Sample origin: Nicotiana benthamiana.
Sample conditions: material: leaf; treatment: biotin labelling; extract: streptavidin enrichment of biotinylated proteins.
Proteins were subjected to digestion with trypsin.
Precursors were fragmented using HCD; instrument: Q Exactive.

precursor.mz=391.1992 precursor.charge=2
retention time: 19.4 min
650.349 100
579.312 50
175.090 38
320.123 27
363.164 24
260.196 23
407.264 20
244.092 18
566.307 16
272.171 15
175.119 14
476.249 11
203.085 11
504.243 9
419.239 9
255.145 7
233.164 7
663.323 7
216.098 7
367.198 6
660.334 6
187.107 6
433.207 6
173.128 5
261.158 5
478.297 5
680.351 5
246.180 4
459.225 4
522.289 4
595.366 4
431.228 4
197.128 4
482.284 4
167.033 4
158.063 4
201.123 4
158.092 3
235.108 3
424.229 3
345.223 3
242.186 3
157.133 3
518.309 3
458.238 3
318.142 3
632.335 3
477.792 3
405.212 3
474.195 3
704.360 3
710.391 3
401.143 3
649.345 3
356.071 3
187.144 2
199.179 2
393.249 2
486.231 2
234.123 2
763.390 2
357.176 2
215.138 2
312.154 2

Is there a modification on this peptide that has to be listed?
No, none.

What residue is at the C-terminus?
Lysine, i.e. K.

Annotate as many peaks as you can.
260.196 = y2, 407.264 = y3, 522.289 = y4, 579.312 = y5, 650.349 = y6, 203.085 = b2, 242.186 = y2-H2O, 632.335 = y6-H2O, 175.090 = a2, 233.164 = int(FL-CO), 244.092 = int(AGD), 261.158 = int(FL), 320.123 = int(GDF), 433.207 = int(GDFL)

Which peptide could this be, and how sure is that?
MAGDFLK
Match probability: 0.99